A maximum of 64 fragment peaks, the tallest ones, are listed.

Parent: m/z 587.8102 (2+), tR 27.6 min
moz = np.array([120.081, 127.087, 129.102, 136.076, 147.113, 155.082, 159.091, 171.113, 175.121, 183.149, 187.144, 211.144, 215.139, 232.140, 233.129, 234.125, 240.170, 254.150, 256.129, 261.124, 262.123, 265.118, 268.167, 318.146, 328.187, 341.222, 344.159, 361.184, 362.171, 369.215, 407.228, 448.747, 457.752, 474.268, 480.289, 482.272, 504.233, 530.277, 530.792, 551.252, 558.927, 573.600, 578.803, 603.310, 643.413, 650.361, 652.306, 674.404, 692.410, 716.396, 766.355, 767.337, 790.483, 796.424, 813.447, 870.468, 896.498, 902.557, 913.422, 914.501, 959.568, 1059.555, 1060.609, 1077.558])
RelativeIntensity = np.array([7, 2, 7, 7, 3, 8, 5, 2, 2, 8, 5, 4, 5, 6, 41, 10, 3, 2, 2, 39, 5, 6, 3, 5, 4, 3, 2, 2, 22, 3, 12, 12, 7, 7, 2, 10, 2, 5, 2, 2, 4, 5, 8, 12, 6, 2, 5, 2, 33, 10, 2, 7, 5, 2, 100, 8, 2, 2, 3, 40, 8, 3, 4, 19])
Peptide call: PYTPLELEGR - near certain, 99%
Molecular formula: C53H83N13O17; Explained intensity: 65%; Cleavages seen: 9 of 9; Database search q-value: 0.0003; Protein: cytochrome-c oxidase (Celly_2050, F0RE97); Precursor neutral mass: 1173.606 Da
Peak identities: 175.121 y1, 232.140 y2, 361.184 y3, 474.268 y4, 603.310 y5, 716.396 y6, 813.447 y7, 407.228 y7++, 914.501 y8, 457.752 y8++, 1077.558 y9, 261.124 b2, 362.171 b3, 448.747 y8-H2O++, 1059.555 y9-H2O, 530.277 y9-H2O++, 344.159 b3-H2O, 796.424 b7-H2O, 233.129 a2, 578.803 precursor-H2O++, 183.149 int PL-CO, 211.144 int PL, 265.118 int YT, 136.076 Y immonium

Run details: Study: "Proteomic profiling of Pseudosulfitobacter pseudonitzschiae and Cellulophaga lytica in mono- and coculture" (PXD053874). The study covers Cellulophaga lytica and Pseudosulfitobacter pseudonitzschiae. Sample details: material: cells from agar colonies; medium: RMAR agar (1.2% agar). Digestion of the proteins employed trypsin. For these measurements the instrument was Orbitrap Exploris 480 and fragmentation was done by HCD.